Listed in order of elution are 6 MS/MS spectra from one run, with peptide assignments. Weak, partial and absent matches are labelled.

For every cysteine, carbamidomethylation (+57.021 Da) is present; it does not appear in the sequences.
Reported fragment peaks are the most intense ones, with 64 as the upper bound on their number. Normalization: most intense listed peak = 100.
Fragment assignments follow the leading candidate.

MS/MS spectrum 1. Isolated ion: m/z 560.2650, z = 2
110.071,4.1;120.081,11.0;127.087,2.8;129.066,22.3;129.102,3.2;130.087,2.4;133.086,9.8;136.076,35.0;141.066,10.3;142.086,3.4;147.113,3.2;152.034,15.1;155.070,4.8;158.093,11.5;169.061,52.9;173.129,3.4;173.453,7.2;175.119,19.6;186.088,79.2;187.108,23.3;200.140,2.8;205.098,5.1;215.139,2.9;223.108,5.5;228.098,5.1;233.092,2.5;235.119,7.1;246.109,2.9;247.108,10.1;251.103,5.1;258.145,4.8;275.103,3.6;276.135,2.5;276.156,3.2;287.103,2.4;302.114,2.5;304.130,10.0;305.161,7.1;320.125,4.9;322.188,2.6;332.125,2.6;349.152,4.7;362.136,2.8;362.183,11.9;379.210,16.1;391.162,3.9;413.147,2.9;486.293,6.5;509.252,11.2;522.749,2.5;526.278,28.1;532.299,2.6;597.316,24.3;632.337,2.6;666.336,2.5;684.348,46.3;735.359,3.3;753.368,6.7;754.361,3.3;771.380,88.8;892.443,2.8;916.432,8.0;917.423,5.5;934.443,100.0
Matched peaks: 175.119 y1 +R, 322.188 y2 +F, 379.210 y3 +G, 526.278 y4 +F, 597.316 y5 +A, 684.348 y6 +S, 771.380 y7 +S, 934.443 y8 +Y, 186.088 b2 +GQ, 349.152 b3 +Y, 305.161 y2-NH3, 362.183 y3-NH3, 509.252 y4-NH3, 666.336 y6-H2O, 753.368 y7-H2O, 754.361 y7-NH3, 916.432 y8-H2O, 917.423 y8-NH3, 522.749 y9-H2O++, 169.061 b2-NH3, 332.125 b3-NH3, 158.093 a2, 205.098 int. FG, 223.108 int. YS-CO, 228.098 int. SSA-H2O, 233.092 int. YS-H2O, 246.109 int. SSA, 251.103 int. YS, 276.135 int. AFG, 120.081 imm(F), 136.076 imm(Y)
Proposed sequence: GQYSSAFGFR
Confidence: 99%
Calculated monoisotopic mass: 1118.5145 Da; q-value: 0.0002; Taxon: Fusobacterium nucleatum

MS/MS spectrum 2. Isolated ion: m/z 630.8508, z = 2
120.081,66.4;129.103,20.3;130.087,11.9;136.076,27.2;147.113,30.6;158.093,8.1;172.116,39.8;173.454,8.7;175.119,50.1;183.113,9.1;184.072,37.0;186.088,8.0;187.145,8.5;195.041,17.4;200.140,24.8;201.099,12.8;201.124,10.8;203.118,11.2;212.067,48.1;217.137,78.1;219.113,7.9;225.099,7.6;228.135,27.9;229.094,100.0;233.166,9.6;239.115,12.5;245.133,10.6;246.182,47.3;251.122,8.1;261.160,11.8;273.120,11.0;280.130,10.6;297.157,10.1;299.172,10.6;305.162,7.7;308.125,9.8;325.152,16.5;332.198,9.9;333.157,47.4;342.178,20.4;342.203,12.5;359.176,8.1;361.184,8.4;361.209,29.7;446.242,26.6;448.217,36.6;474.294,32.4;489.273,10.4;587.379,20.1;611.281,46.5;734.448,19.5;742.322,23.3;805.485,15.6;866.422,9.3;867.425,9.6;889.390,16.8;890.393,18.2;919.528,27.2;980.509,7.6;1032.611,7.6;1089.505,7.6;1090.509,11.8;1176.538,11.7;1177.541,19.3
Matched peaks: 147.113 y1 +K, 246.182 y2 +V, 361.209 y3 +D, 474.294 y4 +I, 587.379 y5 +I, 734.448 y6 +F, 805.485 y7 +A, 919.528 y8 +N, 1032.611 y9 +I, 229.094 b2 +NN, 342.178 b3 +I, 129.103 y1-H2O, 130.087 y1-NH3, 212.067 b2-NH3, 325.152 b3-NH3, 201.099 a2, 299.172 int. INA, 332.198 int. AFI, 333.157 int. NAF, 342.203 int. IID, 446.242 int. INAF, 489.273 int. FIID, 120.081 imm(F)
Proposed sequence: NNINAFIIDVK
Confidence: 50%
Not ruled out: NNLNAFIIDVK (prob. 50%)
Another precursor seems to contribute: MINLTHSSIFMYSADR (3+), giving 175.119 y1, 245.133 b2, 359.176 b3, 361.184 y3, 448.217 y4, 611.281 y5, 742.322 y6, 889.390 y7, 1089.505 y9, 1176.538 y10

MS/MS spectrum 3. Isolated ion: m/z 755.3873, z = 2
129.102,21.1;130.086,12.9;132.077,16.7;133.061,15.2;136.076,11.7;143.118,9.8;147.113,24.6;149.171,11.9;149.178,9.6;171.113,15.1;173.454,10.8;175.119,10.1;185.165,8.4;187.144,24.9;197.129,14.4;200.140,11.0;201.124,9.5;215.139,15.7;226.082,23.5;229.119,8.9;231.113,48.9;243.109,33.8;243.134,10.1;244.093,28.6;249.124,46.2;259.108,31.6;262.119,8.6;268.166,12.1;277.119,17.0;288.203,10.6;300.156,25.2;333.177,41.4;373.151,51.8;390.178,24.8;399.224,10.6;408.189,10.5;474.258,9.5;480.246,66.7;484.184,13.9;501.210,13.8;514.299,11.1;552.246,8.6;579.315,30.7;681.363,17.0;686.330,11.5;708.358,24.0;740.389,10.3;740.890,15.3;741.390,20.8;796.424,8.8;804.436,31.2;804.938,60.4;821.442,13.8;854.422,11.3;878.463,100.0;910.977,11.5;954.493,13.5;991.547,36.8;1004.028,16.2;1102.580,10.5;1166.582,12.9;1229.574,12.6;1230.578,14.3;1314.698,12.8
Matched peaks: 147.113 y1 +K, 333.177 y3 +GE, 480.246 y4 +F, 579.315 y5 +V, 708.358 y6 +E, 821.442 y7 +L, 878.463 y8 +G, 991.547 y9 +I, 277.119 b2 +EF, 129.102 y1-H2O, 130.086 y1-NH3, 1102.580 y10-NH3, 259.108 b2-H2O, 373.151 b3-H2O, 501.210 b4-H2O, 249.124 a2, 300.156 int. GLE, 390.178 int. FNQ, 399.224 int. GLEV
Proposed sequence: EFNQIGLEVFGEK
Confidence: 99%
Calculated monoisotopic mass: 1508.7511 Da; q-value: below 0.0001; Taxon: Fusobacterium nucleatum

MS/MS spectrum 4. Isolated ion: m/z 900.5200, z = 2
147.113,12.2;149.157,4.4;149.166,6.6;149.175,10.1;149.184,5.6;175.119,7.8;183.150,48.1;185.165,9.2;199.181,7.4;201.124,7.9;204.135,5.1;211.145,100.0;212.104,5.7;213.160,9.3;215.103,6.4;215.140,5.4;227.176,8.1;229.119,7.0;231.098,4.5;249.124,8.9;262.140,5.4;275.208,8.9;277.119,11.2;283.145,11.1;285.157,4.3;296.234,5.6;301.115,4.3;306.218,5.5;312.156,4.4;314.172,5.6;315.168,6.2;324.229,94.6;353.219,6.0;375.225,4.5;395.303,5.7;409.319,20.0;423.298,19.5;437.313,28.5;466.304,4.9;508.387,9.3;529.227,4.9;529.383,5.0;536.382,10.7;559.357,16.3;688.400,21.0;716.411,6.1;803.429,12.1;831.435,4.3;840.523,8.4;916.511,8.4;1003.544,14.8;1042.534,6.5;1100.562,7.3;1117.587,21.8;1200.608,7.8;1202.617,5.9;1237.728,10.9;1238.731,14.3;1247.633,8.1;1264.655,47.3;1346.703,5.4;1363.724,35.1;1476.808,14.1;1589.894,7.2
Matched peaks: 147.113 y1 +K, 275.208 y2 +K, 559.357 y5 +GNL, 688.400 y6 +E, 803.429 y7 +D, 916.511 y8 +L, 1003.544 y9 +S, 1117.587 y10 +N, 1264.655 y11 +F, 1363.724 y12 +V, 1476.808 y13 +I, 1589.894 y14 +I, 211.145 b2 +LP, 324.229 b3 +I, 437.313 b4 +I, 536.382 b5 +V, 1100.562 y10-NH3, 1247.633 y11-NH3, 1346.703 y12-NH3, 306.218 b3-H2O, 183.150 a2, 296.234 a3, 409.319 a4, 508.387 a5, 185.165 int. IV-CO, 199.181 int. II-CO, 201.124 int. SL, 213.160 int. IV, 227.176 int. II, 229.119 int. LD, 285.157 int. GNL, 301.115 int. EGN, 315.168 int. NSL, 423.298 int. PIIV
Proposed sequence: LPIIVFNSLDEGNLKK
Confidence: 99%
Calculated monoisotopic mass: 1799.0193 Da; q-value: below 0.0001; Taxon: Fusobacterium nucleatum

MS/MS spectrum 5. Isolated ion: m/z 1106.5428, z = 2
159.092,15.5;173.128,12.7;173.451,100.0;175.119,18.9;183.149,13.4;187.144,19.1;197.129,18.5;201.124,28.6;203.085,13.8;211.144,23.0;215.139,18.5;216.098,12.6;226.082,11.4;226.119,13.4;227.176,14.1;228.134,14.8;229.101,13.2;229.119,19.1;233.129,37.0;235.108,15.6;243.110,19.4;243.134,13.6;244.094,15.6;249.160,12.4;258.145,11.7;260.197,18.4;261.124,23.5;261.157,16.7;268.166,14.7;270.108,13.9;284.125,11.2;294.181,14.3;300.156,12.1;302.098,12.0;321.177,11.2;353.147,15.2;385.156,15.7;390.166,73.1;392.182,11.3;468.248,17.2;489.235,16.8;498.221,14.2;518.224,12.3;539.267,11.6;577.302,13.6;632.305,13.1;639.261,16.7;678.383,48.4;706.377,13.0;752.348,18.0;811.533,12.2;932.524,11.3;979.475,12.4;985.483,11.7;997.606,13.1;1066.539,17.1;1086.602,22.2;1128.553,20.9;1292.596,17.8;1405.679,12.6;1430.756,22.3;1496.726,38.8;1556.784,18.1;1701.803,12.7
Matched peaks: 639.261 y6, 752.348 y7 +I, 979.475 y9 +NI, 1496.726 y14, 228.134 b3 +AGV, 261.124 y2-NH3, 1556.784 b15-NH3
Proposed sequence: AGVPYEVPAYSVNIICGSGMK
Confidence: 90%
Calculated monoisotopic mass: 2211.0704 Da; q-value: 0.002; Taxon: Fusobacterium nucleatum

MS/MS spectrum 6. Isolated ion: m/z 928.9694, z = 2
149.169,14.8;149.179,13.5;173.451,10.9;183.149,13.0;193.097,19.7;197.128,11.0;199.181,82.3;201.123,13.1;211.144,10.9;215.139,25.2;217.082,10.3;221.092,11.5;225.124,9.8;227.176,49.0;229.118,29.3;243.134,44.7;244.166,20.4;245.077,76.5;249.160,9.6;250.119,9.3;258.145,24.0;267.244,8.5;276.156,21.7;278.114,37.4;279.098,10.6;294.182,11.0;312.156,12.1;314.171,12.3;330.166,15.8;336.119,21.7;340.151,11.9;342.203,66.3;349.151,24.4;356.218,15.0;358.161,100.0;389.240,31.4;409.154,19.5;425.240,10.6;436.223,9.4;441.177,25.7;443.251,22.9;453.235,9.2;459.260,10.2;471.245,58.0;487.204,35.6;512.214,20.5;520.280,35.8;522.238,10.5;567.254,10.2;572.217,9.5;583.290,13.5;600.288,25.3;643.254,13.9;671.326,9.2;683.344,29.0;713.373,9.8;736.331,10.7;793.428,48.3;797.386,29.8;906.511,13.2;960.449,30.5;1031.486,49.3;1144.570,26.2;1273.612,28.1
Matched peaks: 276.156 y2 +EK, 389.240 y3 +I, 520.280 y4 +M, 683.344 y5 +Y, 797.386 y6 +N, 960.449 y7 +Y, 1031.486 y8 +A, 1144.570 y9 +I, 1273.612 y10 +E, 227.176 b2 +IL, 342.203 b3 +D, 471.245 b4 +E, 713.373 b6 +IE, 258.145 y2-H2O, 453.235 b4-H2O, 199.181 a2, 443.251 a4, 314.171 int. EIA, 340.151 int. LDE-H2O, 349.151 int. AYN, 356.218 int. IEI, 358.161 int. LDE, 409.154 int. NYM, 441.177 int. YNY, 487.204 int. DEIE, 512.214 int. AYNY, 522.238 int. NYMI, 572.217 int. YNYM
Proposed sequence: ILDEIEIAYNYMIEK
Confidence: 99%
Calculated monoisotopic mass: 1855.9278 Da; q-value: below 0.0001; Taxon: Fusobacterium nucleatum

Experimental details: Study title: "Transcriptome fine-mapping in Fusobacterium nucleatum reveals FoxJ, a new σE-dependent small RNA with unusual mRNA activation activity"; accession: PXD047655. organism=Fusobacterium nucleatum subsp. nucleatum ATCC 23726. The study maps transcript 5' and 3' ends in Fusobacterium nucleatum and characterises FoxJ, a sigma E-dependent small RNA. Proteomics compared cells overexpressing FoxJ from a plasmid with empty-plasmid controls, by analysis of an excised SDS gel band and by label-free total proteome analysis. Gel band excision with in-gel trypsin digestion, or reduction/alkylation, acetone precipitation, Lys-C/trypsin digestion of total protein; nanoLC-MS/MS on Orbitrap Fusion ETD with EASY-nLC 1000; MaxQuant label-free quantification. Conditions of this sample: strain: ATCC 23726; material: cells; genome: NZ_CP028109.1. Protein cleavage by trypsin. Instrument = Orbitrap Fusion; fragmentation = HCD.